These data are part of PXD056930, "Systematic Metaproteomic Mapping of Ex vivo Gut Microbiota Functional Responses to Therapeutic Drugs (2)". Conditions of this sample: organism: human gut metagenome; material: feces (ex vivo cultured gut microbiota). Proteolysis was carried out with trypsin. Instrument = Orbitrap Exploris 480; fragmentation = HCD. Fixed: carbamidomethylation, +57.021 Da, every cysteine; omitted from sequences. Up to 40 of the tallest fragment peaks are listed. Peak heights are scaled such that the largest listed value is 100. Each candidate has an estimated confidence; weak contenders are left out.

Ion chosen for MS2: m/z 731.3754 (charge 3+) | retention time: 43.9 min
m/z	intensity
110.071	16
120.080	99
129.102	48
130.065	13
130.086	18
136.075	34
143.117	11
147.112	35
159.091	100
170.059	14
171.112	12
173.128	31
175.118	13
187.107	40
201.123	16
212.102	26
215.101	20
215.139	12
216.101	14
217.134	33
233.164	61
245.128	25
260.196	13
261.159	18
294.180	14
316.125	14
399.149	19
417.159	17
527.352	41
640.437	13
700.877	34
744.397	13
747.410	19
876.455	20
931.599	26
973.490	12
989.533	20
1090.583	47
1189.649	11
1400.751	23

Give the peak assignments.
* 147.112 = y1
* 294.180 = y2
* 747.410 = y6
* 876.455 = y7
* 989.533 = y8
* 1090.583 = y9
* 1189.649 = y10
* 1400.751 = y12
* 700.877 = y12 2+
* 744.397 = y13 2+
* 261.159 = b2
* 129.102 = y1-H2O
* 130.086 = y1-NH3
* 233.164 = a2
* 173.128 = internal VT-CO
* 201.123 = internal VT
* 212.102 = internal PN
* 215.139 = internal TL
* 316.125 = internal WE
* 120.080 = F immonium
* 159.091 = W immonium

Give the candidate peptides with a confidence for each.
- LFWEESPNVTLEARPEFK (confidence 99%)
Probably co-isolated: DVDSIYKIPGLLK, charge 2, m/z 730.92; its peaks: b2 215.101, y2 260.196, b4 417.159, y5 527.352, y6 640.437, y8 931.599